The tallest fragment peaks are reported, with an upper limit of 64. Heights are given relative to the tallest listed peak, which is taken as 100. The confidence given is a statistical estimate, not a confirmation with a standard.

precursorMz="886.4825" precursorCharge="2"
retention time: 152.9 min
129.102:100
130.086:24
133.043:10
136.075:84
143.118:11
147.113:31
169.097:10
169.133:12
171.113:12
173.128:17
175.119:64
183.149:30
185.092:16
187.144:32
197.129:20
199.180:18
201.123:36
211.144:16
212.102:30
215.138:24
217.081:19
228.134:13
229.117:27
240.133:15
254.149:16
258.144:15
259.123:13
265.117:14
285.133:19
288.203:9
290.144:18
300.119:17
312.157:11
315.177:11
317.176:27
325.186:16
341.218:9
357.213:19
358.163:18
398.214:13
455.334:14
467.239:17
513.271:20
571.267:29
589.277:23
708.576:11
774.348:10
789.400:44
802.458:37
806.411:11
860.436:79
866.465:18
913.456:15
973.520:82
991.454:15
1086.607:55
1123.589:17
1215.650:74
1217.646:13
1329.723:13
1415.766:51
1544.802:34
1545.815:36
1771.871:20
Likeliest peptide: VKESLELLASIWNNR (confidence 90%)
Molecular formula: C79H130N22O24; Precursor mass error: -7.0 ppm; Share of listed intensity explained: 35%; Backbone bonds with an ion: 9 of 14; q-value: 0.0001
Fragment assignments: 175.119 (y1+ +R), 589.277 (y4+ +WNN), 789.400 (y6+ +SI), 860.436 (y7+ +A), 973.520 (y8+ +L), 1086.607 (y9+ +L), 1215.650 (y10+ +E), 1415.766 (y12+ +SL), 1544.802 (y13+ +E), 357.213 (b3+ +VKE), 211.144 (b2-NH3+), 1545.815 (y13+ isotope)

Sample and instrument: The analysed material came from Schistosoma mansoni. Experimental condition: material: male head; time: adult, 45 days after mouse infection; sex: male. The protease here was trypsin.